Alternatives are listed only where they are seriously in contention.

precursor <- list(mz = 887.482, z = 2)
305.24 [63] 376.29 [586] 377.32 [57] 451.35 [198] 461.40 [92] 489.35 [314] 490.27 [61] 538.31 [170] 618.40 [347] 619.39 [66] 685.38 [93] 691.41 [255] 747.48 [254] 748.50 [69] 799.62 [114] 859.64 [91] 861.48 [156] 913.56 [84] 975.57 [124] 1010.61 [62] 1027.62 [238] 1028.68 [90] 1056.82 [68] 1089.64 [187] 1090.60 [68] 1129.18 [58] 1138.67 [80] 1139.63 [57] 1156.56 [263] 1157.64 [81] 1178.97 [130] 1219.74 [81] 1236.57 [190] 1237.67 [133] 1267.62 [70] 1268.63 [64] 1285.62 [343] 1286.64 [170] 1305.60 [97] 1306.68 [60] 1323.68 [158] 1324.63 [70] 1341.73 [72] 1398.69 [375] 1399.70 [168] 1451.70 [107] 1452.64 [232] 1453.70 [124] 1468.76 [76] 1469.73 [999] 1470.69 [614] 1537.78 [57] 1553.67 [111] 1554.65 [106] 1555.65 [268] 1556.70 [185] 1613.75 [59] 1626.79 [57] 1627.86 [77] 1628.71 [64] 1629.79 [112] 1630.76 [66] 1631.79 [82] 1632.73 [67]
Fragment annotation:
451.35,y(1)
538.31,y(2)
685.38,y(3)
799.62,y(4)
913.56,y(5)
1027.62,y(6)
1156.56,y(7)
1285.62,y(8)
1398.69,y(9)
376.29,b(1)
489.35,b(2)
618.40,b(3)
747.48,b(4)
861.48,b(5)
975.57,b(6)
1089.64,b(7)
1236.57,b(8)
1323.68,b(9)
1010.61,y(6)-NH3
1138.67,y(7)-H2O
1267.62,y(8)-H2O
1305.60,b(9)-H2O
461.40,a(2)
377.32,b(1) iso1
490.27,b(2) iso1
619.39,b(3) iso1
748.50,b(4) iso1
1028.68,y(6) iso1
1090.60,b(7) iso1
1157.64,y(7) iso1
1237.67,b(8) iso1
1286.64,y(8) iso1
1324.63,b(9) iso1
1399.70,y(9) iso1
Possible sequences: {"(itraq8)-AIEENNNFSK(itraq8)": "65%", "(itraq8)-ALEENNNFSK(itraq8)": "35%"}
Observed mass: 1772.949 Da

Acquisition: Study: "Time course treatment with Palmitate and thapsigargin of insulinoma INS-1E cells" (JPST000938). Species of origin: Rattus rattus. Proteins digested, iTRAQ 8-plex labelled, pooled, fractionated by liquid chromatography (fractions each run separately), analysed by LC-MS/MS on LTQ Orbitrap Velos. The sample: material: INS-1E insulinoma cells; strain: INS-1E. enzyme=trypsin. How were the spectra acquired? On LTQ Orbitrap Velos, using CID. Fragments were measured at unit resolution, so match them within 0.5 m/z.